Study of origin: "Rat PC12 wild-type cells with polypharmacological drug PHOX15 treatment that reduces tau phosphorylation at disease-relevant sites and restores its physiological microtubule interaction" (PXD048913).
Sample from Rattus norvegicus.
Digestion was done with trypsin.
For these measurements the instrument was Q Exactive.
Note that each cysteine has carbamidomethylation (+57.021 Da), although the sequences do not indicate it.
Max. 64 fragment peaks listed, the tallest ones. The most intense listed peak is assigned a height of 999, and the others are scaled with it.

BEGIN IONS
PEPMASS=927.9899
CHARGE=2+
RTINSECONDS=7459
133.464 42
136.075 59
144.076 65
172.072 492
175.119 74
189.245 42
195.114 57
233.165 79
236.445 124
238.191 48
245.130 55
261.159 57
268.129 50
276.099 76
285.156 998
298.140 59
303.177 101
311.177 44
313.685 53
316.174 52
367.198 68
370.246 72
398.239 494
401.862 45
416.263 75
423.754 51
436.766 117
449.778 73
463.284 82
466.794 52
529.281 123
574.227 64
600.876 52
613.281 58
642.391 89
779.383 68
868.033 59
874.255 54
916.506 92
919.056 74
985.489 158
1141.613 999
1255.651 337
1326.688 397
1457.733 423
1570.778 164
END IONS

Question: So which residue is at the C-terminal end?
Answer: Residue: arginine (R).

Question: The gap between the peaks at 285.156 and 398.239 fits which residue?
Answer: Between the peaks lies a gap of 113.083, matching leucine or isoleucine (L/I), for which the residue mass is 113.084.

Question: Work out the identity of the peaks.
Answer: 175.119 (y1 +R), 303.177 (y2 +Q), 416.263 (y3 +I), 916.506 (y7), 1141.613 (y9 +PQ), 1255.651 (y10 +N), 1326.688 (y11 +A), 1457.733 (y12 +M), 172.072 (b1 +[Carbamyl]-Q), 285.156 (b2 +L), 398.239 (b3 +I), 529.281 (b4 +M), 268.129 (b2-NH3), 144.076 (a1), 370.246 (a3), 245.130 (IM internal)

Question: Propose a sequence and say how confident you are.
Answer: [Carbamyl]-QLIMANPQMQQLIQR (highly likely)

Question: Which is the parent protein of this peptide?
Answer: Ubiquilin-1 (Ubqln1, Q9JJP9), residues 198 to 212 (other genes whose proteins hold it: 1).

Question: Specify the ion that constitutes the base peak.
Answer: m/z 1141.613 is due to y9, that is, the last 9 residues (PQMQQLIQR), charge 1+.

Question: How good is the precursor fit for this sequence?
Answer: By calculation the m/z is 927.9875, which means an error of +2.6 ppm.